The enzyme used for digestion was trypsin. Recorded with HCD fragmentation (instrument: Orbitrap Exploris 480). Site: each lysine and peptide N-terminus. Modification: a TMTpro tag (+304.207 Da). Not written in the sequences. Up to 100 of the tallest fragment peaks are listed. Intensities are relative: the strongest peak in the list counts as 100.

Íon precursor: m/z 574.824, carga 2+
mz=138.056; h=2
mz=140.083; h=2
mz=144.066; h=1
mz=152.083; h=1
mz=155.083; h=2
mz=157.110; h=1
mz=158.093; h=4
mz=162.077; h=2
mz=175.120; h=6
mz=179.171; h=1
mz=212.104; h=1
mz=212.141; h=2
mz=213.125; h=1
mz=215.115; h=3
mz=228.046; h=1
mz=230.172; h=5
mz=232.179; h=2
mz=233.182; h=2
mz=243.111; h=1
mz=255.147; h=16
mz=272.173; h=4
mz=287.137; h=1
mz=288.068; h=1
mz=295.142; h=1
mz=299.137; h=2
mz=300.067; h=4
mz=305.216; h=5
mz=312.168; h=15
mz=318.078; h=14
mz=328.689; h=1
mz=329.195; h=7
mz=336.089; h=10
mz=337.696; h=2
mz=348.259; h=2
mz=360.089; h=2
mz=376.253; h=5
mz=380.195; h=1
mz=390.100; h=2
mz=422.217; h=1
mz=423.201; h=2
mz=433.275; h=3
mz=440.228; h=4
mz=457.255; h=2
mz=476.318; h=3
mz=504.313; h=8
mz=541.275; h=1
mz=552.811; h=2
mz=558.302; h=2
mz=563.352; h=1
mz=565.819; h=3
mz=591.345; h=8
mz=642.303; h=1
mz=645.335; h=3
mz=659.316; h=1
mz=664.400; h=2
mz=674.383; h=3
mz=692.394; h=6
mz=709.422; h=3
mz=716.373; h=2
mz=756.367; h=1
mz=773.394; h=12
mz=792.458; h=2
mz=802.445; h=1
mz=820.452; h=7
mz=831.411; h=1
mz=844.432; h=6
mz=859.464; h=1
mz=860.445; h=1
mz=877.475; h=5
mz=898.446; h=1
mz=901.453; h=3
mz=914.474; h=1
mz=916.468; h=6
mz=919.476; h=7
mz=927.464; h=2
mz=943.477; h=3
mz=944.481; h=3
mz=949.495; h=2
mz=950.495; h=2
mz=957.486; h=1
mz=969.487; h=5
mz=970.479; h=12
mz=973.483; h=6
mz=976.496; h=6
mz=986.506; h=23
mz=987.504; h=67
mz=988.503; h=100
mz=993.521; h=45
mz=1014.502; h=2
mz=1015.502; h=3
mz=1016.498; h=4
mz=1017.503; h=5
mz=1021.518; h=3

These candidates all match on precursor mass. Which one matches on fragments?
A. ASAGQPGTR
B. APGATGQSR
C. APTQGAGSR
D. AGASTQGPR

The peptide is AGASTQGPR (D).

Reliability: confident
Matched peaks: y2-NH3 = 255.147 | y3-NH3 = 312.168 | y8 = 773.394 | b3 = 504.313 | b4 = 591.345 | y3 = 329.195 | b6 = 820.452 | y1 = 175.120 | b5 = 692.394 | b1 = 376.253 | whole tag = 305.216 | b7 = 877.475 | y2 = 272.173 | y4-NH3 = 440.228 | y1-NH3 = 158.093 | y6 = 645.335 | b5-H2O = 674.383 | b2 = 433.275 | a3 = 476.318 | p-H2O++ = 565.819 | a1 = 348.259 | y4 = 457.255 | y7 = 716.373 | y5 = 558.302 | a6 = 792.458 | a5 = 664.400 | a4 = 563.352 | y8-NH3 = 756.367 | y5-NH3 = 541.275 | b6-H2O = 802.445 | b7-H2O = 859.464 | int TQG = 287.137 | y1-H2O = 157.110 | b7-NH3 = 860.445